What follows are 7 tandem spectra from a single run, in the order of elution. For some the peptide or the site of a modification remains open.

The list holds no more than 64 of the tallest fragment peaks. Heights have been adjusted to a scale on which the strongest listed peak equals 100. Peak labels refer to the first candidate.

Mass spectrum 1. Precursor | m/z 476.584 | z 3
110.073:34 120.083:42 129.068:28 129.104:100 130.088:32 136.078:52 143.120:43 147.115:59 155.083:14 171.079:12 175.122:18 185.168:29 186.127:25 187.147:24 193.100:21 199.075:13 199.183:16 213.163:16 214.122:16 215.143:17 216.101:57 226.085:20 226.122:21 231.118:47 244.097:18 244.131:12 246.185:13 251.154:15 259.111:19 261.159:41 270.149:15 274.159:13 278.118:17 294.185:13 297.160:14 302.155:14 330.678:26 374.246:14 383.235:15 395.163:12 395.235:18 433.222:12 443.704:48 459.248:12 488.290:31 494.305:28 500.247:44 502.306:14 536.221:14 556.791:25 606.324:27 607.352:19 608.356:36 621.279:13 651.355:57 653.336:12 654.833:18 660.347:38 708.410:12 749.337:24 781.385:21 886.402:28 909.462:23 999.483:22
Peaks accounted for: 175.122 is y1; 999.483 is y7; 500.247 is y7^2; 556.791 is y8^2; 186.127 is b2; 297.160 is b3-H2O; 270.149 is b5-H2O^2; 136.078 is imm Y
Ranked matches:
#1 KGEIEMKC(+57.02)LYR with an M+1 precursor - 0.35

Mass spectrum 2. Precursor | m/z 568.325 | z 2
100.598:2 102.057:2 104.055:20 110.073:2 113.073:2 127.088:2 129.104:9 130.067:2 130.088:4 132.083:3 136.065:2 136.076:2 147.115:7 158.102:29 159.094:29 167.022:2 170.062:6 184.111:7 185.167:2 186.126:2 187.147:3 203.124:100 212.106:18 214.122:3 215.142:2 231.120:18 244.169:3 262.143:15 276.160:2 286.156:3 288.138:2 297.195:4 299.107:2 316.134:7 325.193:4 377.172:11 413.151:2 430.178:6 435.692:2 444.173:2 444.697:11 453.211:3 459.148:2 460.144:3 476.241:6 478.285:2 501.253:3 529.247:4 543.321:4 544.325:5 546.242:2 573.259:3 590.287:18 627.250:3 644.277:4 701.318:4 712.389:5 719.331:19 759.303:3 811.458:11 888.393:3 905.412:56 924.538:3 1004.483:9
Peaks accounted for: 147.115 is y1; 244.169 is y2; 478.285 is y4; 712.389 is y6; 811.458 is y7; 924.538 is y8; 212.106 is b2; 325.193 is b3; 129.104 is y1-H2O; 130.088 is y1-NH3; 113.073 is a1; 184.111 is a2; 297.195 is a3; 110.073 is imm H
Ranked matches:
#1 (+26.02)-NAIVFSPHPK - 0.35

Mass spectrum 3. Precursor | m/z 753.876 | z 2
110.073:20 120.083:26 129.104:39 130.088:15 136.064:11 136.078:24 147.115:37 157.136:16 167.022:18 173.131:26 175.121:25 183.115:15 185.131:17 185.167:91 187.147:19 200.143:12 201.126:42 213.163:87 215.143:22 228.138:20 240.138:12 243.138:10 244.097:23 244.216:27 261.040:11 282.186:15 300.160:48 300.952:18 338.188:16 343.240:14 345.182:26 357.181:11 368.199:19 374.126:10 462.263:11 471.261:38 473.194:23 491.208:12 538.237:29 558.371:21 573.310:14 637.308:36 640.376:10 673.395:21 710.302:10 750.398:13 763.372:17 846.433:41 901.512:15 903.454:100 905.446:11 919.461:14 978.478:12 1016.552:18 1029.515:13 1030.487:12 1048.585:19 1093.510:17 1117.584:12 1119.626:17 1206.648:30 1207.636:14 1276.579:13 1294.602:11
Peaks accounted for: 175.121 is y1; 538.237 is y4; 637.308 is y5; 750.398 is y6; 978.478 is y8; 1093.510 is y9; 185.131 is b2; 300.160 is b3; 573.310 is y5-CH4SO; 846.433 is y7-H2O; 1029.515 is y9-CH4SO; 157.136 is a2
Ranked matches:
#1 LADLDNNIVTM(+15.99)DR with an M+1 precursor - 0.90

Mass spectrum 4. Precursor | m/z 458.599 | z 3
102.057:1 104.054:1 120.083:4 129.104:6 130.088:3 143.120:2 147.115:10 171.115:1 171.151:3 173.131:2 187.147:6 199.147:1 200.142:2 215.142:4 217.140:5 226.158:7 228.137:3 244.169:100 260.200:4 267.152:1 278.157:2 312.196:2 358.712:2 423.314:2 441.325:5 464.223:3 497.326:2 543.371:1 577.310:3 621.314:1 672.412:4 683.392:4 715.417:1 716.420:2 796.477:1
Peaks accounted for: 147.115 is y1; 278.157 is y2; 464.223 is y4; 577.310 is y5; 497.326 is b4; 683.392 is b6; 796.477 is b7; 129.104 is y1-H2O; 130.088 is y1-NH3; 102.057 is imm E; 104.054 is imm M
Ranked matches:
#1 RLINEGILGEMK with an M+1 precursor - 0.90

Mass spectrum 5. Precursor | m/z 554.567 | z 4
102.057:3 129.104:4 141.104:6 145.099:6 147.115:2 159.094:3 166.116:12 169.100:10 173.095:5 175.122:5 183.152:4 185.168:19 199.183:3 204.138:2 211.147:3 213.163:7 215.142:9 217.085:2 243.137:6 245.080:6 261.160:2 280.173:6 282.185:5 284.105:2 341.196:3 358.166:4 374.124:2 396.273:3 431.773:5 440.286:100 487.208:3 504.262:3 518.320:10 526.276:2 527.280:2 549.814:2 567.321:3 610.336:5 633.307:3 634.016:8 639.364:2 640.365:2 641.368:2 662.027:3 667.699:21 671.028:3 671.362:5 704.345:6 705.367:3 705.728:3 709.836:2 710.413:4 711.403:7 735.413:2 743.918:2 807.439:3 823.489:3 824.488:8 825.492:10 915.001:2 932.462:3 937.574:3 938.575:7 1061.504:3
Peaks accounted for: 175.122 is y1; 166.116 is y2^2; 280.173 is y4^2; 743.918 is y12^2; 567.321 is y14^3; 915.001 is y15^2; 610.336 is y15^3; 634.016 is y16^3; 667.699 is y17^3; 213.163 is b2; 735.413 is y12-NH3^2; 185.168 is a2; 549.814 is precursor-NH3^4; 102.057 is imm E
Ranked matches:
#1 VLTAENVMIRPTTIDIDRR with an M+2 precursor - 0.85

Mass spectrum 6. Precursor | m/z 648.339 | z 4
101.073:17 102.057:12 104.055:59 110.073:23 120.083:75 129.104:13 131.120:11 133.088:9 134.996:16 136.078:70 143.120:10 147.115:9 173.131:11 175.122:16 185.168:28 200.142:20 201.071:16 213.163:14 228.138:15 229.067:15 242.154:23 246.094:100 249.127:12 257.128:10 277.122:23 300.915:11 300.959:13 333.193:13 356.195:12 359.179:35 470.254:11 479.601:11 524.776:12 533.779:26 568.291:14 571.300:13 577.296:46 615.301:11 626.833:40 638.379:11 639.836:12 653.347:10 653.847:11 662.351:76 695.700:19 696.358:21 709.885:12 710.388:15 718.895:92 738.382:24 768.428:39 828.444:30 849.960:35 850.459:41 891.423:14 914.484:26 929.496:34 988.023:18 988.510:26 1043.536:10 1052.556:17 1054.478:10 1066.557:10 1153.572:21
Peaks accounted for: 175.122 is y1; 333.193 is y3; 470.254 is y4; 571.300 is y5; 828.444 is y8; 929.496 is y9; 1066.557 is y10; 533.779 is y10^2; 1153.572 is y11; 577.296 is y11^2; 626.833 is y12^2; 662.351 is y13^2; 718.895 is y14^2; 479.601 is y14^3; 768.428 is y15^2; 849.960 is y16^2; 914.484 is y17^2; 988.023 is y18^2; 246.094 is b2; 359.179 is b3; 615.301 is b5; 891.423 is b7; 1054.478 is b8; 524.776 is y10-H2O^2; 568.291 is y11-H2O^2; 653.347 is y13-H2O^2; 709.885 is y14-H2O^2; 710.388 is y14-NH3^2; 1043.536 is y19-NH3^2; 229.067 is b2-NH3; 185.168 is int(VL-CO); 200.142 is int(NL-CO); 213.163 is int(VL); 228.138 is int(NL); 242.154 is int(LQ); 249.127 is int(FE-CO); 257.128 is int(QQ); 277.122 is int(FE); 356.195 is int(NLQ); 101.073 is imm Q; 102.057 is imm E; 104.055 is imm M; 110.073 is imm H; 120.083 is imm F; 136.078 is imm Y; 653.847 is y13-H2O^2 13C; 850.459 is y16^2 13C
Ranked matches:
#1 MNLQQFEYVLAVSHTGSLTHASR with an M+1 precursor - 0.99

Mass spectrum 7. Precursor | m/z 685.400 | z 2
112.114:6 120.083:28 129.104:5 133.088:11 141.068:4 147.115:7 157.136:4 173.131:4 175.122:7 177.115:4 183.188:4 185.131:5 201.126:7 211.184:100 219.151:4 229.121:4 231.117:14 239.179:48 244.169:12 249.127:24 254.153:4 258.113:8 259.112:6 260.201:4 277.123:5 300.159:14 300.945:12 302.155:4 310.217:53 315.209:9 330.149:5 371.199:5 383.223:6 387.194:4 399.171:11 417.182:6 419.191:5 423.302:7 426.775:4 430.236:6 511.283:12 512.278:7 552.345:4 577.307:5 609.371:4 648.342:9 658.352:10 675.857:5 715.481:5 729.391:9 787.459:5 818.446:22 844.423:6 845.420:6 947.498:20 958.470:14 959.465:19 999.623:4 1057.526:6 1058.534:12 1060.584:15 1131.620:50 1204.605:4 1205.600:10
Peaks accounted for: 147.115 is y1; 244.169 is y2; 315.209 is y3; 430.236 is y4; 577.307 is y5; 648.342 is y6; 818.446 is y8; 947.498 is y9; 1060.584 is y10; 1131.620 is y11; 239.179 is b2; 310.217 is b3; 423.302 is b4; 552.345 is b5; 609.371 is b6; 129.104 is y1-H2O; 112.114 is a1; 211.184 is a2; 157.136 is int(AL-CO); 185.131 is int(AL); 300.159 is int(LEG); 371.199 is int(ALEG); 120.083 is imm F
Ranked matches:
#1 (+26.02)-LVALEGLAFDAPK - 0.85

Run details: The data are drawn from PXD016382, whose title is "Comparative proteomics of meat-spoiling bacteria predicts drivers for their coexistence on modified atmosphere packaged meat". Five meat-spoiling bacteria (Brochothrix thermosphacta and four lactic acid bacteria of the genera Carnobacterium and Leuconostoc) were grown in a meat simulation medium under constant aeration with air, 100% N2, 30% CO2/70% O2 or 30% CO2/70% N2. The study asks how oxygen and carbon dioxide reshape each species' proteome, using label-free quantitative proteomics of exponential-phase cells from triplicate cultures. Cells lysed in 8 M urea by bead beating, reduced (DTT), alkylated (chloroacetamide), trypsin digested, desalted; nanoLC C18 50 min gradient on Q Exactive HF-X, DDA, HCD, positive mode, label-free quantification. Recorded for this sample: material: bacterial cells; medium: meat simulation medium; time: exponential growth phase. Digestion of the proteins employed trypsin. Fragmentation by HCD; spectra measured on Q Exactive HF-X.